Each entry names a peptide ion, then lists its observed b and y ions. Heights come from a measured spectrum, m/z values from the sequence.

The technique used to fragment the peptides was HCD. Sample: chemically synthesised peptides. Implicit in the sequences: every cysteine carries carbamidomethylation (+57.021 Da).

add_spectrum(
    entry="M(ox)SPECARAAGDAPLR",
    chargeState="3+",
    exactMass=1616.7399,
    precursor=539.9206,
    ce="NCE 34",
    x=np.array([770.416, 735.860, 699.378, 692.344, 643.817, 628.341, 579.296, 571.320, 499.281, 463.762, 456.293, 385.256, 332.127, 235.075, 193.132, 175.119]),
    rel_int=np.array([3, 16, 3, 100, 27, 5, 29, 1, 7, 2, 34, 5, 1, 11, 1, 9]),
    label=["y8", "y14^2", "y7", "y13^2", "y12^2", "y6", "y11^2", "y5", "y10^2", "y9^2", "y4", "y3", "b3", "b2", "y3^2", "y1"]
)

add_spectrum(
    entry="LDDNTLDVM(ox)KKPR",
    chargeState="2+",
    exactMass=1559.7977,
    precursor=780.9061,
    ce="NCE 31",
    x=np.array([1332.694, 1289.641, 1217.667, 1103.624, 1002.576, 889.492, 886.415, 787.347, 774.465, 724.364, 675.397, 672.320, 666.851, 645.324, 609.337, 559.236, 552.316, 528.362, 501.792, 458.188, 400.267, 387.736, 344.145, 272.172, 229.118, 175.119]),
    rel_int=np.array([7, 14, 5, 19, 50, 65, 7, 18, 45, 33, 24, 5, 85, 2, 48, 28, 13, 24, 7, 10, 45, 2, 13, 100, 17, 13]),
    label=["y11", "b11", "y10", "y9", "y8", "y7", "b8", "b7", "y6", "y12^2", "y5", "b6", "y11^2", "b11^2", "y10^2", "b5", "y9^2", "y4", "y8^2", "b4", "y3", "y6^2", "b3", "y2", "b2", "y1"]
)

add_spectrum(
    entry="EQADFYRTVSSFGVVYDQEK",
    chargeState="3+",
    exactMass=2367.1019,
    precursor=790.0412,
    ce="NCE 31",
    x=np.array([1258.595, 1171.563, 1110.521, 1084.531, 1056.008, 1020.489, 962.976, 937.463, 889.441, 880.441, 807.910, 781.373, 682.304, 519.241, 404.214, 391.190, 329.146, 276.155, 258.108, 147.113]),
    rel_int=np.array([22, 12, 6, 22, 49, 32, 18, 78, 16, 23, 5, 95, 100, 35, 22, 6, 6, 4, 30, 11]),
    label=["y11", "y10", "b9", "y9", "y18^2", "y17^2", "y16^2", "y8", "y15^2", "y7", "y14^2", "y6", "y5", "y4", "y3", "y6^2", "b3", "y2", "b2", "y1"]
)

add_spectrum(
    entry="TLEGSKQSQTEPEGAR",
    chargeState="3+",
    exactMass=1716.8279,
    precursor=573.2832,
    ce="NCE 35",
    x=np.array([1102.512, 974.454, 959.479, 887.422, 831.421, 808.897, 759.363, 752.355, 687.834, 659.323, 658.315, 615.807, 551.760, 529.273, 488.235, 432.220, 344.182, 303.178, 265.140, 215.139, 175.119]),
    rel_int=np.array([14, 22, 2, 8, 2, 6, 25, 49, 25, 11, 15, 8, 2, 100, 3, 7, 5, 16, 17, 51, 8]),
    label=["y10", "y9", "b9", "y8", "b8", "y15^2", "y7", "y14^2", "y13^2", "y12^2", "y6", "y11^2", "y10^2", "y5", "b5", "y4", "b3", "y3", "y5^2", "b2", "y1"]
)

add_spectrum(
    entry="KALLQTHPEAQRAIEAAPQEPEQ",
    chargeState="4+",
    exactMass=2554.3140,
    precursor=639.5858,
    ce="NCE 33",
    x=np.array([1092.082, 1027.561, 963.531, 915.005, 879.487, 843.968, 792.473, 779.447, 728.390, 727.326, 722.905, 687.386, 685.376, 655.414, 642.690, 610.339, 586.660, 562.981, 554.366, 509.788, 502.214, 426.307, 396.740, 373.172, 313.223, 276.119, 200.139, 147.076]),
    rel_int=np.array([8, 14, 4, 100, 25, 10, 12, 6, 3, 1, 2, 1, 5, 3, 5, 38, 13, 4, 1, 1, 2, 2, 2, 56, 2, 7, 1, 46]),
    label=["b20^2", "b19^2", "b18^2", "b17^2", "b16^2", "b15^2", "b7", "b14^2", "b20^3", "y6", "b13^2", "b12^2", "b19^3", "b6", "b18^3", "b17^3", "b16^3", "b15^3", "b5", "b9^2", "y4", "b4", "b7^2", "y3", "b3", "y2", "b2", "y1"]
)

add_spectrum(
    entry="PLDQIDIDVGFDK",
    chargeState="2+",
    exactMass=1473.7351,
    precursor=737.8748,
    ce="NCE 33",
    x=np.array([1377.690, 1264.606, 1149.579, 1021.520, 908.436, 793.409, 682.341, 680.325, 567.314, 565.298, 466.230, 454.230, 409.208, 326.171, 262.140, 211.144, 147.113]),
    rel_int=np.array([21, 72, 31, 63, 91, 26, 24, 47, 12, 60, 59, 56, 21, 63, 29, 100, 64]),
    label=["y12", "y11", "y10", "y9", "y8", "y7", "b6", "y6", "b5", "y5", "y4", "b4", "y3", "b3", "y2", "b2", "y1"]
)

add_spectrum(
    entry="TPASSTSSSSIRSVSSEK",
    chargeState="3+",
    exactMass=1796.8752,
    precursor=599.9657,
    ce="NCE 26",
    x=np.array([848.921, 826.392, 800.395, 764.876, 721.360, 677.844, 636.320, 627.320, 583.804, 450.219, 357.177, 270.145, 199.108, 147.113]),
    rel_int=np.array([18, 12, 100, 85, 39, 25, 5, 15, 12, 7, 5, 14, 24, 17]),
    label=["y17^2", "b17^2", "y16^2", "y15^2", "y14^2", "y13^2", "y6", "y12^2", "y11^2", "y4", "b4", "b3", "b2", "y1"]
)

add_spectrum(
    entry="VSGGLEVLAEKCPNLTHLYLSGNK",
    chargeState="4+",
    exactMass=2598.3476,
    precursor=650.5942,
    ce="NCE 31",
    x=np.array([1516.758, 1356.727, 1259.674, 1145.631, 1093.567, 1032.547, 1029.046, 979.512, 931.500, 922.970, 887.451, 834.100, 822.930, 818.421, 805.090, 794.441, 786.083, 784.411, 780.407, 767.075, 761.400, 758.882, 729.381, 686.366, 681.357, 678.867, 653.344, 642.346, 630.341, 615.649, 591.970, 573.319, 548.956, 543.277, 542.306, 518.293, 516.777, 466.253, 414.235, 405.209, 318.177, 311.171, 301.151, 261.156, 244.129, 187.108, 147.113, 131.081]),
    rel_int=np.array([5, 15, 2, 3, 15, 12, 21, 46, 16, 48, 19, 100, 18, 2, 72, 18, 17, 1, 2, 9, 2, 18, 21, 17, 26, 19, 15, 5, 2, 8, 1, 3, 2, 23, 1, 14, 10, 21, 4, 20, 9, 1, 6, 6, 4, 68, 11, 1]),
    label=["y13", "y12", "y11", "y10", "y19^2", "y9", "y18^2", "y17^2", "y8", "y16^2", "y15^2", "y23^3", "y14^2", "b23^3", "y22^3", "y7", "y21^3", "b15^2", "b22^3", "y20^3", "b21^3", "y13^2", "y19^3", "y18^3", "y6", "y12^2", "y17^3", "b7", "y11^2", "y16^3", "y15^3", "y10^2", "y14^3", "b6", "b11^2", "y5", "y9^2", "y8^2", "b5", "y4", "y3", "y8^3", "b4", "y2", "b3", "b2", "y1", "y2^2"]
)